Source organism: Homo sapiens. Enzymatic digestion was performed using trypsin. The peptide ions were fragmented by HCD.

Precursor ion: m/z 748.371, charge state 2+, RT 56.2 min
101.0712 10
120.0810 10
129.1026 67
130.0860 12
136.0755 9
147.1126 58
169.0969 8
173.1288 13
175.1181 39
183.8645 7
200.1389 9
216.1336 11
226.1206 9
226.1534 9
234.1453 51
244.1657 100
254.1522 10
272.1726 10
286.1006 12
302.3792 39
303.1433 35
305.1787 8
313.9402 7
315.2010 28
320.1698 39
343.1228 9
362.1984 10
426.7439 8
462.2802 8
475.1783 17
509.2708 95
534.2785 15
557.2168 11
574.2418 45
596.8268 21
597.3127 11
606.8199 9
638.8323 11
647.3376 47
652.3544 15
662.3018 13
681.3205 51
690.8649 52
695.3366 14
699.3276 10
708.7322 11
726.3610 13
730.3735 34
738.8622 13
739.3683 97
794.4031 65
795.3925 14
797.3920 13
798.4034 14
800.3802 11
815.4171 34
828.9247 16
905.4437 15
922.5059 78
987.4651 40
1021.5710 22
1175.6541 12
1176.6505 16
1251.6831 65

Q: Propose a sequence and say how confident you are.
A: DSTGNVKLGDFGASK
Est. probability: 0.99

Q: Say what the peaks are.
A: 147.1126: y1, 234.1453: y2, 305.1787: y3, 362.1984: y4, 509.2708: y5, 681.3205: y7, 794.4031: y8, 922.5059: y9, 1021.5710: y10, 596.8268: y12^2, 647.3376: y13^2, 690.8649: y14^2, 475.1783: b5, 574.2418: b6, 815.4171: b8, 987.4651: b10, 129.1026: y1-18, 130.0860: y1-17, 216.1336: y2-18, 638.8323: y13-17^2, 286.1006: b3-18, 343.1228: b4-18, 557.2168: b6-17, 798.4034: b8-17, 739.3683: prec-18^2, 120.0810: Imm-F

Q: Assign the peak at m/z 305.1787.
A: The peak at m/z 305.1787 comes from y3, that is, the last 3 residues (ASK), charge 1+.

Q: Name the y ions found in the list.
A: y1, y2, y3, y4, y5, y7, y8, y9, y10, y12, y13 and y14.